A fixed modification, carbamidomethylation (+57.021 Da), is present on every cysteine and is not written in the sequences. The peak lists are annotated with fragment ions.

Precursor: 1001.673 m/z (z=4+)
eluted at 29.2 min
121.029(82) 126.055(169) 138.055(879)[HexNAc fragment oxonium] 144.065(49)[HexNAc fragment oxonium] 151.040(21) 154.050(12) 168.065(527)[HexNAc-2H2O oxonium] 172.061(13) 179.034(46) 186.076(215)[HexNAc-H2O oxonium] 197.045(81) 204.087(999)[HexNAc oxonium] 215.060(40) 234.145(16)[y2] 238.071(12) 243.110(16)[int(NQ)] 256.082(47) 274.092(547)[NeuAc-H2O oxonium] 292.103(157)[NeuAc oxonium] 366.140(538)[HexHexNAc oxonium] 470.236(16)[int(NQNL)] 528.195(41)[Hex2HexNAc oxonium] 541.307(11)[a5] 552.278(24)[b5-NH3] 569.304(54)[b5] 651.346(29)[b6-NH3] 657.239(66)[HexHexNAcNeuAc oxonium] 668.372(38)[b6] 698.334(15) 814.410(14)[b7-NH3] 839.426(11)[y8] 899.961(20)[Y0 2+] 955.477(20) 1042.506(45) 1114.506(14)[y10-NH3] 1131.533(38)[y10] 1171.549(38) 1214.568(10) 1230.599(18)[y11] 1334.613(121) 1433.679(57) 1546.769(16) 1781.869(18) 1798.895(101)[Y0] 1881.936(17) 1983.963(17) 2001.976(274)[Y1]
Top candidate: VNQNLVYESGSLN[Glycan:HexNAc4Hex5NeuAc2]FSK (highly likely)
Theoretical neutral mass: 4002.6622 Da | Backbone bonds with an ion: 4 of 15 | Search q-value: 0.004 | Source protein: Apolipoprotein B-100 (APOB, P04114) | Protein's organism: Homo sapiens | Residues the ladder does not order: V1-L5, Y7-E8, S9-F14, S15-K16

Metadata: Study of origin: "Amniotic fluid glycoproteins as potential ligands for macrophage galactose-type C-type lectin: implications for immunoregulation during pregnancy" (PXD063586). Sample species: Homo sapiens. Recorded for this sample: material: amniotic fluid. Proteins were digested with trypsin. Instrument: Orbitrap Exploris 480.